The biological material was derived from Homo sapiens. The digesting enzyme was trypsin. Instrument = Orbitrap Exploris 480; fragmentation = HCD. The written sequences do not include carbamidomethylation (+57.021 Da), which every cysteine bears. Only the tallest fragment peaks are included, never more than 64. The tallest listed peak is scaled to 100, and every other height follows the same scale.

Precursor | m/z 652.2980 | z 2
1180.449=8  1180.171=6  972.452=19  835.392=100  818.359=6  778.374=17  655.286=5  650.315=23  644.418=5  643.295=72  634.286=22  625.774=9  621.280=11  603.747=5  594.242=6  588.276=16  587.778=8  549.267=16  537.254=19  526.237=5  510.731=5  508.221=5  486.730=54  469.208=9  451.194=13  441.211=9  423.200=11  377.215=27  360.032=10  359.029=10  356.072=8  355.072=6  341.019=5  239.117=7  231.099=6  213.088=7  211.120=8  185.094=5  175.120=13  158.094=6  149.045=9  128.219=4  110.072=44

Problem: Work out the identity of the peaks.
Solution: y8 = 835.392; parent-H2O²⁺ = 643.295; y9²⁺ = 486.730; Imm-H = 110.072; y3 = 377.215; y6 = 650.315; y10²⁺ = 537.254; y9 = 972.452; y7 = 778.374; y5 = 549.267; b4-H2O = 451.194; y1 = 175.120; b4 = 469.208; a4 = 441.211; int TH-CO = 211.120; y11²⁺ = 587.778; b2-H2O = 213.088; int TH = 239.117; y8-NH3 = 818.359; y1-NH3 = 158.094; b2 = 231.099; b5-H2O = 508.221

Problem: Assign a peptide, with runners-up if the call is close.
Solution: ETTHGQTGDTTR
Conf.: 99%

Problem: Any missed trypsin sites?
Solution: There are none.

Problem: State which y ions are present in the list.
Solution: y1, y3, y5, y6, y7, y8, y9, y10 and y11.

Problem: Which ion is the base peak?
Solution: The peak at m/z 835.392 is the ion y8, which here means the last 8 residues (GQTGDTTR), charge 1+.

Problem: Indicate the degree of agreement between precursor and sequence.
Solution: +1.1 ppm, based on a calculated m/z of 652.2973.